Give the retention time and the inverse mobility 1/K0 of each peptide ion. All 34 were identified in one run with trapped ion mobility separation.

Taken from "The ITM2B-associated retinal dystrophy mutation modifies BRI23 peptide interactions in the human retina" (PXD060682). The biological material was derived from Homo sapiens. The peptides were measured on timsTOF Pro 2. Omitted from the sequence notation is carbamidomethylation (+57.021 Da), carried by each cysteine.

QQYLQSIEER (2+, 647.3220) RT 19.9 min; 1/K0 = 0.956
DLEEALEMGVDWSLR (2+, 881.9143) RT 42.4 min; 1/K0 = 1.212
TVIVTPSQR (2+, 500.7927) RT 12.5 min; 1/K0 = 0.834
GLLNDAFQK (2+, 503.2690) RT 26.3 min; 1/K0 = 0.823
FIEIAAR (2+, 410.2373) RT 20.3 min; 1/K0 = 0.768
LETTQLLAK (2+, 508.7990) RT 20.5 min; 1/K0 = 0.832
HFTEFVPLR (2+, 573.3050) RT 26.5 min; 1/K0 = 0.897
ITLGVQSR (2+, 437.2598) RT 15.4 min; 1/K0 = 0.790
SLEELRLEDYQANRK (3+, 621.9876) RT 22.3 min; 1/K0 = 0.871
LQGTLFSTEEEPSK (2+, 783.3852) RT 24.1 min; 1/K0 = 1.024
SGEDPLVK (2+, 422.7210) RT 11.1 min; 1/K0 = 0.774
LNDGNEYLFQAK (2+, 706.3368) RT 24.8 min; 1/K0 = 0.974
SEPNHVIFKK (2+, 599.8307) RT 9.0 min; 1/K0 = 0.883
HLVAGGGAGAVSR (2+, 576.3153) RT 7.9 min; 1/K0 = 0.876
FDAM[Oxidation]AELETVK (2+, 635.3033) RT 33.3 min; 1/K0 = 0.913
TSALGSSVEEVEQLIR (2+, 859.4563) RT 41.7 min; 1/K0 = 1.102
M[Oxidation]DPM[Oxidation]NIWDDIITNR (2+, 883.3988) RT 40.1 min; 1/K0 = 1.085
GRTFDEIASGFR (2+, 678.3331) RT 26.5 min; 1/K0 = 0.958
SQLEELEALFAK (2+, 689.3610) RT 42.3 min; 1/K0 = 0.973
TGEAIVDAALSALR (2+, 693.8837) RT 42.0 min; 1/K0 = 1.046
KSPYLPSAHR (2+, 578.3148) RT 8.7 min; 1/K0 = 0.882
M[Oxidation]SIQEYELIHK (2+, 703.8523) RT 21.9 min; 1/K0 = 0.999
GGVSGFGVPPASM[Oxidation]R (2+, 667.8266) RT 21.4 min; 1/K0 = 0.926
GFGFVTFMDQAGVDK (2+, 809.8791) RT 40.6 min; 1/K0 = 1.047
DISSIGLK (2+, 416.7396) RT 20.4 min; 1/K0 = 0.763
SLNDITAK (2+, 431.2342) RT 11.3 min; 1/K0 = 0.774
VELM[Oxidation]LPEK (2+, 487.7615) RT 26.3 min; 1/K0 = 0.803
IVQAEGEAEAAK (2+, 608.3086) RT 8.7 min; 1/K0 = 0.934
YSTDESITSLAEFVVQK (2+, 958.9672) RT 41.8 min; 1/K0 = 1.123
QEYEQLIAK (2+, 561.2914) RT 19.1 min; 1/K0 = 0.916
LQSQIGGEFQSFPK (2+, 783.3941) RT 28.8 min; 1/K0 = 1.017
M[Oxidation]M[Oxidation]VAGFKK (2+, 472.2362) RT 10.0 min; 1/K0 = 0.792
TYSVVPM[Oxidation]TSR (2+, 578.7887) RT 14.6 min; 1/K0 = 0.862
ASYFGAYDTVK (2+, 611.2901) RT 24.4 min; 1/K0 = 0.950